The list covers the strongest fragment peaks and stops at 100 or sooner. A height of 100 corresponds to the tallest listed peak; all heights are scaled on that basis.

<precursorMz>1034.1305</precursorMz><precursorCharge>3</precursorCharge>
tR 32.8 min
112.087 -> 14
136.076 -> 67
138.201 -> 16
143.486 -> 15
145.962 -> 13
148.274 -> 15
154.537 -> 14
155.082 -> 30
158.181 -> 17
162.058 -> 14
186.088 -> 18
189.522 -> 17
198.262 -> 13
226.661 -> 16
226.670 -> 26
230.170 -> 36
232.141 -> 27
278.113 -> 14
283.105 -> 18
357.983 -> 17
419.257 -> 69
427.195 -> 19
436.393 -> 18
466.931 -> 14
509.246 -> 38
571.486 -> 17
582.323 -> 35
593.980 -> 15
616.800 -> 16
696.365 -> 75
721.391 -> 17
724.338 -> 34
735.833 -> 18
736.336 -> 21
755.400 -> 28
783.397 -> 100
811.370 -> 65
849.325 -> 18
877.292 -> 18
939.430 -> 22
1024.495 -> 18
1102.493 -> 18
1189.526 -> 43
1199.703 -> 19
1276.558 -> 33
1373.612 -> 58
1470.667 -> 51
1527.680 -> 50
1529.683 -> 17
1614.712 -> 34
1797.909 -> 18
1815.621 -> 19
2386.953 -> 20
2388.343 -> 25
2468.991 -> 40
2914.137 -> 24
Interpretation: (+304.21)-NYNSPGSGQNYSGPPSSYQSSQGGYGR - 99%
Mods: a TMTpro tag on the N-terminus
Theoretical neutral mass: 3099.3879 Da
Matched intensity: 64%
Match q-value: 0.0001
From protein: Interleukin enhancer-binding factor 3 (ILF3, Q12906)
Stretches of unproven order: P5-S7, G8-Y11, S21-Q22, G23-Y25, G26-R27
Ions assigned: b4 783.40, b3 696.37, b1 419.26, imm. Y 136.08, y8 811.37, y13 1373.61, y14 1470.67, y15 1527.68, y11 1189.53, y5 509.25, b2 582.32, y16 1614.71, y7 724.34, y12 1276.56, int(PG) 155.08, a4 755.40, y2 232.14, y9 939.43, y14^2+ 13C 736.34, int(PGSGQ) 427.20, b7 1024.50, y14^2+ 735.83, int(GQ) 186.09, y10 1102.49, imm. R-NH3 112.09, int(YN) 278.11

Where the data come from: Biological source: Homo sapiens. Recorded for this sample: strain: LNCaP; material: nuclear lysate. Protein cleavage by trypsin. For these measurements the instrument was Orbitrap Exploris 480 and fragmentation was done by HCD.